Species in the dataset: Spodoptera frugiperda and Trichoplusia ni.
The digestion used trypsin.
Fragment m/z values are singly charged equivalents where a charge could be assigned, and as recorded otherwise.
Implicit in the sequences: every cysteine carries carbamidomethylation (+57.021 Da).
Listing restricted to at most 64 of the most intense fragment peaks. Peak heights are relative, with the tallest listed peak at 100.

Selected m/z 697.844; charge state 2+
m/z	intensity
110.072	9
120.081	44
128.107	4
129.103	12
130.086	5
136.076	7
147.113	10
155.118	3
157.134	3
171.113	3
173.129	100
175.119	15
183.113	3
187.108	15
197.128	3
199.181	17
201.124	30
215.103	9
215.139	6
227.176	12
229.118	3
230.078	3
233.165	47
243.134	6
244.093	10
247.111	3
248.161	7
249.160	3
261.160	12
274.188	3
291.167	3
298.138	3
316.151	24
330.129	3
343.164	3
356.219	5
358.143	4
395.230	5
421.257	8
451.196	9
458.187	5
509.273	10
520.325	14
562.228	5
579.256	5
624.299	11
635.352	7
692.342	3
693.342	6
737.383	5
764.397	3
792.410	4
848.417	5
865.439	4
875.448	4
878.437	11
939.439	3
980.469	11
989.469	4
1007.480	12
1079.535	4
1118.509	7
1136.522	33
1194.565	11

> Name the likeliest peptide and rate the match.
TVDVDQIDNFTK
Probability: 0.99

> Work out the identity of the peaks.
120.081 -> immonium F; 129.103 -> y1-H2O; 130.086 -> y1-NH3; 147.113 -> y1; 173.129 -> a2; 183.113 -> b2-H2O; 187.108 -> int VD-CO; 201.124 -> b2; 215.103 -> int VD; 229.118 -> int ID; 230.078 -> int DN; 244.093 -> int DQ; 248.161 -> y2; 298.138 -> b3-H2O; 316.151 -> b3; 330.129 -> int DVD; 343.164 -> int VDQ; 395.230 -> y3; 458.187 -> int DVDQ; 509.273 -> y4; 624.299 -> y5; 737.383 -> y6; 848.417 -> y7-NH3; 865.439 -> y7; 980.469 -> y8; 1079.535 -> y9; 1194.565 -> y10

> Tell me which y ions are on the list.
y1, y2, y3, y4, y5, y6, y7, y8, y9 and y10.

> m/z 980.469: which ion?
The ion at m/z 980.469 is y8, corresponding to the last 8 residues (DQIDNFTK), charge 1+.

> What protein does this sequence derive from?
Structural maintenance of chromosomes protein 5 (LOC118279310, A0A9R0EZZ1, Spodoptera frugiperda), residues 608 to 619; it is shared, with other genes numbering 1.

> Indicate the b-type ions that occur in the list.
b2 and b3.